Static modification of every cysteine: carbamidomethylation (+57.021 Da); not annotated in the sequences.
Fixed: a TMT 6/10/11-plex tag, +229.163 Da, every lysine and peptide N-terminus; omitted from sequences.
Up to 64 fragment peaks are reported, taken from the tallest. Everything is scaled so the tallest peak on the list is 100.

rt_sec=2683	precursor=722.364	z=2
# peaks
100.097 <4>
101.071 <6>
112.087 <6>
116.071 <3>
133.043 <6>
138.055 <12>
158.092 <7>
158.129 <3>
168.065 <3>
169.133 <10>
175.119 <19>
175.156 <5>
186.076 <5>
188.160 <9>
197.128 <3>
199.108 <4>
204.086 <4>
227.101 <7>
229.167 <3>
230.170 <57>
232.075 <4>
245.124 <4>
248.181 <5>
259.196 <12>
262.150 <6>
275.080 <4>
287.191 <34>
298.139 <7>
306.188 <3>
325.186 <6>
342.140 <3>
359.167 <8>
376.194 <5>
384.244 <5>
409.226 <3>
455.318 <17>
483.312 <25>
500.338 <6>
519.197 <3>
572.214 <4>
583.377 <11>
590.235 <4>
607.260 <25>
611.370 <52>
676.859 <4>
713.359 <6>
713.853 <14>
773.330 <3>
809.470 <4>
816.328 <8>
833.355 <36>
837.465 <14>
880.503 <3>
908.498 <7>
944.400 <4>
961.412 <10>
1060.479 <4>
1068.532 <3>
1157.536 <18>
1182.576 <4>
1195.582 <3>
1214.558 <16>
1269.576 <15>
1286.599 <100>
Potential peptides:
1) GPVQPEACNSR (prob. 99%)
Modified residues: only the fixed ones
Molecular formula: C56[13C]4H99N18[15N]O20S
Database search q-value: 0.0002
Organism: Equus caballus
Observed mass: 1442.713 Da
Cleavage: one end was not made by the enzyme
Fragment ions:
ion	m/z
immonium Q	101.071
immonium R-NH3	112.087
immonium C(cam)	133.043
y1-NH3+	158.092
PV-CO internal	169.133
y1+	175.119
PV internal	197.128
PE-CO internal	199.108
PE internal	227.101
whole tag	230.170
AC internal	232.075
y2-NH3+	245.124
a1+	259.196
y2+	262.150
CN internal	275.080
b1+	287.191
PEA internal	298.139
PVQ internal	325.186
y3-NH3+	359.167
y3+	376.194
b2+	384.244
a3+	455.318
b3+	483.312
y4-NH3+	519.197
PEACN internal	572.214
a4+	583.377
y5-NH3+	590.235
y5+	607.260
b4+	611.370
precursor-H2O++	713.359
precursor-NH3++	713.853
a6+	809.470
y7-NH3+	816.328
y7+	833.355
b6+	837.465
a7+	880.503
b7+	908.498
y8+	961.412
y9+	1060.479
b8+	1068.532
y10+	1157.536
b9+	1182.576

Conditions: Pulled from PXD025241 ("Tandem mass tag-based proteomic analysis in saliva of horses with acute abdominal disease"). Organism: Equus caballus. Conditions of this sample: material: saliva; mixed conditions: acute abdominal disease and healthy horses with pooled internal standard. The proteins had been digested by trypsin. The spectra were recorded on Q Exactive Plus.